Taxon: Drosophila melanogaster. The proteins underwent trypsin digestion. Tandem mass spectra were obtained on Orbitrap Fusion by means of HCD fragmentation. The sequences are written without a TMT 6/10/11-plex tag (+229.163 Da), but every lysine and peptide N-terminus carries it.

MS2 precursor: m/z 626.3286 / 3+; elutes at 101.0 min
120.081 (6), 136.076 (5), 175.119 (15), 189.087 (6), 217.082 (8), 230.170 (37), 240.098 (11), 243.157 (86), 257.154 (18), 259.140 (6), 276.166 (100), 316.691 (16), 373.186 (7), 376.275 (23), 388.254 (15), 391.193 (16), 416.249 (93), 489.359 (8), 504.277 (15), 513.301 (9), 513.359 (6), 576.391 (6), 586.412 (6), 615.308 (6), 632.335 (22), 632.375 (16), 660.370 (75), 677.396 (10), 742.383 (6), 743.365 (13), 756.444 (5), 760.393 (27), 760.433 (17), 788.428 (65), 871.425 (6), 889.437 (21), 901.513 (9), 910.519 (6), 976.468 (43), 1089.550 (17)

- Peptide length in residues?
  Residues: 13.

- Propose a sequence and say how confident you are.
  WPFQLSEQQLDTR
Estimated confidence: 0.99

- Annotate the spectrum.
  120.081 (imm F) | 175.119 (y1) | 189.087 (internal SE-CO) | 217.082 (internal SE) | 230.170 (whole tag) | 259.140 (y2-NH3) | 276.166 (y2) | 373.186 (y3-H2O) | 388.254 (a1) | 391.193 (y3) | 416.249 (b1) | 504.277 (y4) | 513.301 (b2) | 615.308 (y5-NH3) | 632.335 (y5) | 632.375 (a3) | 660.370 (b3) | 742.383 (y6-H2O) | 743.365 (y6-NH3) | 760.393 (y6) | 760.433 (a4) | 788.428 (b4) | 871.425 (y7-H2O) | 889.437 (y7) | 901.513 (b5) | 976.468 (y8) | 1089.550 (y9)

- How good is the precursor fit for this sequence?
  That is an error of -2.3 ppm, since the calculated m/z is 626.3300.

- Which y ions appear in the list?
  y1, y2, y3, y4, y5, y6, y7, y8 and y9.

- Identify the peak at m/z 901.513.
  m/z 901.513 is identified as b5, representing the first 5 residues (WPFQL), charge 1+.

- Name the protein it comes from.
  LD13361p (Snx27, Q9W486), residues 228 to 240.